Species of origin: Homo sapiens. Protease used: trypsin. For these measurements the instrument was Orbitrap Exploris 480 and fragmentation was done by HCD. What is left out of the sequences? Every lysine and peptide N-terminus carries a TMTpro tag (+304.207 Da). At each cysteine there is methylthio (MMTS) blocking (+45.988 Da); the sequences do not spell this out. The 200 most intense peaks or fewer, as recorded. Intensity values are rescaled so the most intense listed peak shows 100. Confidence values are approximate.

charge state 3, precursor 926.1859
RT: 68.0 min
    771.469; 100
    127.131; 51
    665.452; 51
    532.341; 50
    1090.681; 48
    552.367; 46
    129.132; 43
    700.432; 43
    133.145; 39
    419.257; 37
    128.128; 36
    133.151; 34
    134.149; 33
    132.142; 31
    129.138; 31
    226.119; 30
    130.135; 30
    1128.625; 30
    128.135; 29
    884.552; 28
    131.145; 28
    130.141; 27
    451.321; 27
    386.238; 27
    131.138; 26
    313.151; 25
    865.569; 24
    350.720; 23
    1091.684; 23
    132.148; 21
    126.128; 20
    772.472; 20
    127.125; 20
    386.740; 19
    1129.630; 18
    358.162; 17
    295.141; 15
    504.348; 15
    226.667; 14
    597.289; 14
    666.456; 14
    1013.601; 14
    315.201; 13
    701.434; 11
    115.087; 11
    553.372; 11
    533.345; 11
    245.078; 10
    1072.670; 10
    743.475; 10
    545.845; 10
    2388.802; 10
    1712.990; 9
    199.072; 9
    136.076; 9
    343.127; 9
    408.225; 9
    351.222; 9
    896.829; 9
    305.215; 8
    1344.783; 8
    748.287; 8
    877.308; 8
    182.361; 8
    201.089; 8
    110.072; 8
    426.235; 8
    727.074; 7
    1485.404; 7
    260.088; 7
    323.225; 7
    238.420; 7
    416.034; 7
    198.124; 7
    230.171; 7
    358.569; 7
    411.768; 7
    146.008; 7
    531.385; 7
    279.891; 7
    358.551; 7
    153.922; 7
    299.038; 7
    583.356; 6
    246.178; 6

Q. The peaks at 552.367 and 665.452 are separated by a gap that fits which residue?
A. Difference 113.085, in line with leucine or isoleucine (L/I) (residue mass 113.084).

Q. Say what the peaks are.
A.
  451.321 y1 +K
  552.367 y2 +T
  665.452 y3 +L
  865.569 y5 +SI
  1090.681 y7 +PQ
  545.845 y7^2
  419.257 b1 +N
  532.341 b2 +L
  700.432 b4 +PA
  771.469 b5 +A
  884.552 b6 +I
  1013.601 b7 +E
  1128.625 b8 +D
  1072.670 y7-18
  504.348 a2
  743.475 a5
  198.124 PQ-28 internal
  226.119 PQ internal
  245.078 ED internal
  260.088 SGD internal
  295.141 PQS-18 internal
  313.151 PQS internal
  358.162 IED internal
  426.235 TVPQ internal
  597.289 PAAIED internal
  305.215 whole tag
  126.128 reporter
  127.125 reporter
  127.131 reporter
  128.128 reporter
  128.135 reporter
  129.132 reporter
  129.138 reporter
  130.135 reporter
  130.141 reporter
  131.138 reporter
  131.145 reporter
  132.142 reporter
  132.148 reporter
  133.145 reporter
  133.151 reporter
  134.149 reporter
  533.345 b2 iso1
  553.372 y2 iso1
  666.456 y3 iso1
  701.434 b4 iso1
  772.472 b5 iso1
  1091.684 y7 iso1
  1129.630 b8 iso1

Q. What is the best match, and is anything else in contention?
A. NLPAAIEDVSGDTVPQSILTK (confidence 99%)

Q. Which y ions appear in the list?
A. y1, y2, y3, y5 and y7.

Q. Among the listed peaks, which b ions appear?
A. b1, b2, b4, b5, b6, b7 and b8.

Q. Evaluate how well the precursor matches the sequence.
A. Compared with the calculated m/z (926.1911), the error amounts to -5.6 ppm.